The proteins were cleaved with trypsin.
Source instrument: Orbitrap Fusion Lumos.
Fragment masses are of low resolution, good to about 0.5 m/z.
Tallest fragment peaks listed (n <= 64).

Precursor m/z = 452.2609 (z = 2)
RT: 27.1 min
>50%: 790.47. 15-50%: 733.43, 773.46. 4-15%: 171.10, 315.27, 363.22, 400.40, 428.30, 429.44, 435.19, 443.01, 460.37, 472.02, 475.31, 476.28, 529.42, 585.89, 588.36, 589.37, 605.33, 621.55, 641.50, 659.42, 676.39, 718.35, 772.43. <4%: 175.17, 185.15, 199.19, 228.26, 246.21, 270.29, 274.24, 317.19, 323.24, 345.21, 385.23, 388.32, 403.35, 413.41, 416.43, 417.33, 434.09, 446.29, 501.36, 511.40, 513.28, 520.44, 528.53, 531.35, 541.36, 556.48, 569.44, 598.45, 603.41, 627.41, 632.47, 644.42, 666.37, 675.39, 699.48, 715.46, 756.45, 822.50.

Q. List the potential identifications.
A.
* LGGSLITDK: 0.99

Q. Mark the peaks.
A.
171.10 b2
315.27 b4
345.21 y3-H2O
363.22 y3
428.30 b5
541.36 b6
589.37 y5
659.42 y6-NH3
676.39 y6
715.46 y7-H2O
733.43 y7
772.43 y8-H2O
773.46 y8-NH3
790.47 y8

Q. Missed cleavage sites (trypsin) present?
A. No missed cleavages.

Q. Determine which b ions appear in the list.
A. b2, b4, b5 and b6.

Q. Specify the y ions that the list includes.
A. y3, y5, y6, y7 and y8.

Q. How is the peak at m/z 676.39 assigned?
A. The ion at m/z 676.39 is y6, corresponding to the last 6 residues (SLITDK), charge 1+.